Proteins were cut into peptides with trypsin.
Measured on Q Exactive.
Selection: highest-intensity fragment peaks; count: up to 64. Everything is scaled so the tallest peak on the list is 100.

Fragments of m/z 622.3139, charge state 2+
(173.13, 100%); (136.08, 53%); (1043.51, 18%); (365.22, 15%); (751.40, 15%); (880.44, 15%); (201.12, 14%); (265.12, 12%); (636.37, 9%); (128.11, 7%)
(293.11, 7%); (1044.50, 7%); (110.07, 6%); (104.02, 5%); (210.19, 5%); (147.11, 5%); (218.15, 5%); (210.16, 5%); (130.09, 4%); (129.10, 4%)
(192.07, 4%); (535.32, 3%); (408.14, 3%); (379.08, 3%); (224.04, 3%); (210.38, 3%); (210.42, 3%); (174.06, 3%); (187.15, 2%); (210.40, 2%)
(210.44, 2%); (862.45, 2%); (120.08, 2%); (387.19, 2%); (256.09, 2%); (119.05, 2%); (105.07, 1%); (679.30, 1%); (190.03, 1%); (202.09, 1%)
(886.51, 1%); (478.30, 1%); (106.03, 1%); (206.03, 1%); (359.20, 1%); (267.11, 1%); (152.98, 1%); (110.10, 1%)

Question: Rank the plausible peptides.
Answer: SIYEDTGIFAK
Confidence in the match: 99%

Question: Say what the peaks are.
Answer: 120.08 imm(F) | 129.10 y1-H2O | 130.09 y1-NH3 | 136.08 imm(Y) | 147.11 y1 | 173.13 a2 | 201.12 b2 | 218.15 y2 | 265.12 internal YE-CO | 293.11 internal YE | 365.22 y3 | 387.19 internal DTGI | 408.14 internal YED | 478.30 y4 | 535.32 y5 | 636.37 y6 | 751.40 y7 | 880.44 y8 | 1043.51 y9

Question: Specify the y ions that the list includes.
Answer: y1, y2, y3, y4, y5, y6, y7, y8 and y9.

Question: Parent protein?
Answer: Deoxyadenosine/deoxycytidine kinase (dck, P37529), residues 89 to 99.